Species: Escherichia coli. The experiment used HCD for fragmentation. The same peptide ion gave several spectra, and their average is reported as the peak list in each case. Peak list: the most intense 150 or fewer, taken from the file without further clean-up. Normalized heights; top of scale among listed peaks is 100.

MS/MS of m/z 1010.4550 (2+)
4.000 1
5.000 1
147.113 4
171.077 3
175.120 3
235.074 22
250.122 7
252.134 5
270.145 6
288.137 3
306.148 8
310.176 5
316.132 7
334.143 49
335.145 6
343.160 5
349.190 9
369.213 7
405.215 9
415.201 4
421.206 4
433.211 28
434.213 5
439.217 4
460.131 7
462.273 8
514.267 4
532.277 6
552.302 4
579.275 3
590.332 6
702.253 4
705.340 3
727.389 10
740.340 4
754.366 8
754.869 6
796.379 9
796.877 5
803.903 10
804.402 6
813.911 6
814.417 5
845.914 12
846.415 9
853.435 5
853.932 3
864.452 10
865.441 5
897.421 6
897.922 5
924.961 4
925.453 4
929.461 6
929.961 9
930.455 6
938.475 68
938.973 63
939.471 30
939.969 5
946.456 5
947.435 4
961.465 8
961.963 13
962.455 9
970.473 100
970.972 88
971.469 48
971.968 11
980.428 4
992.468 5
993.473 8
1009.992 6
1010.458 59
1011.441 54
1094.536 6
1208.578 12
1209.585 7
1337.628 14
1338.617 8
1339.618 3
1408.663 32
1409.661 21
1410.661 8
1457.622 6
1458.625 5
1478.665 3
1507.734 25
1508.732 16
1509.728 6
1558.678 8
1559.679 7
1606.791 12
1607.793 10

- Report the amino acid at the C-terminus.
  Lysine (K)

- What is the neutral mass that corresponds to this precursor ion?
  2018.895 Da. Working: subtract the proton mass 1.00728 from the m/z, then multiply by 2.

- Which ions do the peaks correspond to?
  147.113 [y(1)], 235.074 [b(2)], 334.143 [b(3)], 433.211 [b(4)], 532.277 [b(5)], 1478.665 [b(13)], 796.379 [b(14)^2], 845.914 [b(15)^2], 171.077 [b(2)-CH4SO], 270.145 [b(3)-CH4SO], 316.132 [b(3)-H2O], 369.213 [b(4)-CH4SO], 415.201 [b(4)-H2O], 514.267 [b(5)-H2O], 306.148 [a(3)], 405.215 [a(4)], 961.465 [p-H3PO4^2], 1010.458 [p^2], 335.145 [b(3) isotope], 434.213 [b(4) isotope], 796.877 [b(14)^2 isotope], 846.415 [b(15)^2 isotope], 961.963 [p-H3PO4^2 isotope], 962.455 [p-H3PO4^2 2nd isotope]

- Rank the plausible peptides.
  M[Oxidation]SVVVAENTEHHQLVC[Phospho]K
Estimated probability: 0.99

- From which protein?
  Magnesium-transporting ATPase, P-type 1 (mgtA, P0ABB8), residues 452 to 468.